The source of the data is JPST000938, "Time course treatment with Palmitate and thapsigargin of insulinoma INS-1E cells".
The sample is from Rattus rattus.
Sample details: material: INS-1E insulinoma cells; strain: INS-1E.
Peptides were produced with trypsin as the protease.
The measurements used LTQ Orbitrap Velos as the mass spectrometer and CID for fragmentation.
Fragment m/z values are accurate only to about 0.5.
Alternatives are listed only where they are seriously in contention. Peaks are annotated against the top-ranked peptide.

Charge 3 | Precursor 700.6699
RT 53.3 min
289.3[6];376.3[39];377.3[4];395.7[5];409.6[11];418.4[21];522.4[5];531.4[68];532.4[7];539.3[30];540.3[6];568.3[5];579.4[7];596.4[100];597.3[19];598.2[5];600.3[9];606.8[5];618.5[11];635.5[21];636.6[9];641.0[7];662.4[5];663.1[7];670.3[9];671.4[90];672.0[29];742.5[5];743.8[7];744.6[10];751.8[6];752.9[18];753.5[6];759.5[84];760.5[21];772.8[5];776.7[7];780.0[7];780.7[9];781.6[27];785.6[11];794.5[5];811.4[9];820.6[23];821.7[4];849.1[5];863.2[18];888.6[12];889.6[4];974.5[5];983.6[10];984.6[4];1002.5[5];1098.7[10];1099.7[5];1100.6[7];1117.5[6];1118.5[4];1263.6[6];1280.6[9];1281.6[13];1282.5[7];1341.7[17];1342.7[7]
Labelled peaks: 289.3 (y2), 376.3 (y3), 539.3 (y4), 596.4 (y5), 759.5 (y6), 888.6 (y7), 1002.5 (y8), 1117.5 (y9), 1280.6 (y10), 641.0 (y10²⁺), 785.6 (y12²⁺), 418.4 (b1), 531.4 (b2), 618.5 (b3), 820.6 (b4), 983.6 (b5), 1098.7 (b6), 1341.7 (b8), 671.4 (b8²⁺), 752.9 (b9²⁺), 781.6 (b10²⁺), 863.2 (b11²⁺), 522.4 (y4-NH3), 579.4 (y5-NH3), 1263.6 (y10-NH3), 662.4 (b8-H2O²⁺), 377.3 (y3+i), 532.4 (b2+i), 540.3 (y4+i), 597.3 (y5+i), 760.5 (y6+i), 821.7 (b4+i), 889.6 (y7+i), 984.6 (b5+i), 1099.7 (b6+i), 1118.5 (y9+i), 1342.7 (b8+i)
Candidate: (+304.21)-LISW(+15.99)YDNEYGYSNR
Match confidence: good
Modified residues: an iTRAQ 8-plex tag on the N-terminus and oxidation on W4
Bond coverage: 12 of 13
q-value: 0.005
Residues the ladder does not order: N13-R14